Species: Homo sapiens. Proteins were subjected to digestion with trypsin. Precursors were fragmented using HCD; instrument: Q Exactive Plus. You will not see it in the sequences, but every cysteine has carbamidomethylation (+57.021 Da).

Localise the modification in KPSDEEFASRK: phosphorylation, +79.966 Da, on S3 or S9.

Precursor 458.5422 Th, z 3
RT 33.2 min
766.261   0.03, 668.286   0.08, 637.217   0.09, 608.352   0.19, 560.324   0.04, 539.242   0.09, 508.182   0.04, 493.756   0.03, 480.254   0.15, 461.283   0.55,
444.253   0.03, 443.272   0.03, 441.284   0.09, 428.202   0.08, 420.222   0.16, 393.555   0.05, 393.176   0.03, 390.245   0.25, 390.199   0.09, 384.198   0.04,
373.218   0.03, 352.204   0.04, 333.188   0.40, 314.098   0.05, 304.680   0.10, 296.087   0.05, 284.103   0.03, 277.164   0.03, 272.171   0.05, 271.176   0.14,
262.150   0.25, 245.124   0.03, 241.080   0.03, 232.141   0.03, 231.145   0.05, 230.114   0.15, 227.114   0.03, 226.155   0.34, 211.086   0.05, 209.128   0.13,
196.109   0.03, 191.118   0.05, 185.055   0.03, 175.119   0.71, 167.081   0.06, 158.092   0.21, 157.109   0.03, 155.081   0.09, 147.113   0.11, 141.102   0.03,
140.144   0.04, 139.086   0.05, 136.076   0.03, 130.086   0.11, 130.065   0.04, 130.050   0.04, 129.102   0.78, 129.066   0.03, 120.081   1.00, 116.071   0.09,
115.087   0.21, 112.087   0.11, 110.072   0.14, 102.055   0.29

The answer is S3, corresponding to KPS[Phospho]DEEFASRK. Take y3 at 390.245, y4 at 461.283 and y5 at 608.352: this evidence fits S3 and not S9.

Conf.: 99%
Matched peaks:
ion	m/z
Imm-E	102.055
Imm-R-NH3	112.087
Imm-F	120.081
y1-H2O	129.102
y1-NH3	130.086
y1	147.113
b2-NH3	209.128
b2	226.155
y4 2+	231.145
y5 2+	304.680
y3-NH3	373.218
y3	390.245
y4-H2O	443.272
y4-NH3	444.253
y4	461.283
b4	508.182
b5-H3PO4	539.242
y5	608.352
b5	637.217
b6-H3PO4	668.286
b6	766.261